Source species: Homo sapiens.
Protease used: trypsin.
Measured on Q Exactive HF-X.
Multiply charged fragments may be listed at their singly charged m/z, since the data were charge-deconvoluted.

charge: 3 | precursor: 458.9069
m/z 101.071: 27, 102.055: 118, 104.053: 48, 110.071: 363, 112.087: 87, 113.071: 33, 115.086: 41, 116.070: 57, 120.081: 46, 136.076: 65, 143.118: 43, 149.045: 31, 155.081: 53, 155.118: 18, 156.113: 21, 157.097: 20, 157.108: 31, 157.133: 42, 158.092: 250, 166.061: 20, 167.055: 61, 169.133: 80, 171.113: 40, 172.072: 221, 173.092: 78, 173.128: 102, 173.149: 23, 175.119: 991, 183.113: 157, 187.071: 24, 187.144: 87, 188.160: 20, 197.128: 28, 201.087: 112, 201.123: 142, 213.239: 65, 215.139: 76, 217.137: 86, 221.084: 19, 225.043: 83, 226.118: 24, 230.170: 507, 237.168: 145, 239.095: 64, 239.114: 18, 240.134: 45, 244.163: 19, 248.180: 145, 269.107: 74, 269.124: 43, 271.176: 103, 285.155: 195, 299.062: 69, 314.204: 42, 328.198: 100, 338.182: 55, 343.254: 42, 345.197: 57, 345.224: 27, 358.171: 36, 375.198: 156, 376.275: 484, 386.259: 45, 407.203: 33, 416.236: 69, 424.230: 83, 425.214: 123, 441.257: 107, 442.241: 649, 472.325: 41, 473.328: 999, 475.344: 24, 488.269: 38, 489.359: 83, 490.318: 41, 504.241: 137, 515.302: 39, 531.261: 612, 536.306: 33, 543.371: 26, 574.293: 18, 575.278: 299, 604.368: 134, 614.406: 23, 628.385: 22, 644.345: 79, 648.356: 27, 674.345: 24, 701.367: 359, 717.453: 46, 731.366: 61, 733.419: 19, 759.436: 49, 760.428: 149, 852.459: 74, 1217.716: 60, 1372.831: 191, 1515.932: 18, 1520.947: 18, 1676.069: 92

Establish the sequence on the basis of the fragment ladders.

Neutral precursor mass: 1373.699 Da, from m/z 458.9069 at charge 3+.

Beginning at water plus a proton (19.018), read the y ions from the C-terminus:
y1 175.119: +156.101 = R
y3 375.198: +200.079 = tentatively A + E, order unknown
y4 504.241: +129.043 = E
y5 575.278: +71.037 = A
y6 674.345: +99.067 = V
y7 731.366: +57.021 = G
Going from the last y ion to the whole peptide (MH+): 643.34 = an unassigned stretch

b series, reading in from the N-terminus, initial value a proton (1.007):
b1 345.197: +344.190 = D with the terminal +229.16
b2 416.236: +71.039 = A
b3 531.261: +115.025 = D
b4 644.345: +113.084 = L/I
b5 701.367: +57.022 = G

Partial sequence: [+229.1629]-DADLGVAE{200.079}R. Leu and Ile weigh the same, so both are written L.

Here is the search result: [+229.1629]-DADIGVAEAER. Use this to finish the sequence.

Gap 200.079 -> AE (200.080)
The peptide's calculated mass is 1373.699 Da.

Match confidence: near certain, 99%
Fragment ions:
175.119  y1+
531.261  b3+
230.170  cleaved tag
701.367  b5+
575.278  y5+
158.092  y1-NH3+
375.198  y3+
504.241  y4+
102.055  imm. E
112.087  imm. R-NH3
644.345  b4+
416.236  b2+
731.366  y7+
345.197  b1+
358.171  y3-NH3+
157.108  y1-H2O+
674.345  y6+